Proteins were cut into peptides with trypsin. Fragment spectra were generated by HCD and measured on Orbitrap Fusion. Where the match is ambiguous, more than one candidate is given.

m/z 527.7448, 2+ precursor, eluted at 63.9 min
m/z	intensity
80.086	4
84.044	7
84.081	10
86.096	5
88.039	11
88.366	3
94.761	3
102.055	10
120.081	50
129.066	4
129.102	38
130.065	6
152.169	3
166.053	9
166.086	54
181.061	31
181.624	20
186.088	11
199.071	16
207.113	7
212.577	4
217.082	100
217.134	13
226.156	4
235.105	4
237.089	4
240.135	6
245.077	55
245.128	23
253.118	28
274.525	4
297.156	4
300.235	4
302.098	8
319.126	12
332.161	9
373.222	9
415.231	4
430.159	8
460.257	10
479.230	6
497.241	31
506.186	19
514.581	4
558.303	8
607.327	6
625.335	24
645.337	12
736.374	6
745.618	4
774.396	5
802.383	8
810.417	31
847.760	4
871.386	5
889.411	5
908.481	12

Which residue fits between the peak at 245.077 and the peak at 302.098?
The distance between the peaks is 57.021, which fits the residue mass of glycine (G), 57.021.

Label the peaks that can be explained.
166.086 y1 +F
253.118 y2 +S
497.241 y4 +PF
625.335 y5 +K
810.417 y7 +GQ
245.077 b2 +DE
302.098 b3 +G
430.159 b4 +Q
802.383 b7 +KPF
889.411 b8 +S
235.105 y2-H2O
479.230 y4-H2O
607.327 y5-H2O
736.374 y6-NH3
871.386 b8-H2O
88.039 a1
217.082 a2
186.088 GQ internal
217.134 PF-CO internal
226.156 KP internal
245.128 PF internal
332.161 PFS internal
373.222 KPF internal
460.257 KPFS internal
84.044 immonium E-H2O
84.081 immonium K-NH3
102.055 immonium E
120.081 immonium F

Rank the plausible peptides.
DEGQKPFSF - 99%

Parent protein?
Peptidyl-prolyl cis-trans isomerase FKBP12 (FKBP12, Q8LGG0), residues 44 to 52.

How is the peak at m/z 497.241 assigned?
The peak at m/z 497.241 is assigned to y4, which represents the last 4 residues (PFSF), charge 1+.

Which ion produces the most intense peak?
The ion a2 accounts for m/z 217.082: the first 2 residues (DE), charge 1+, minus CO.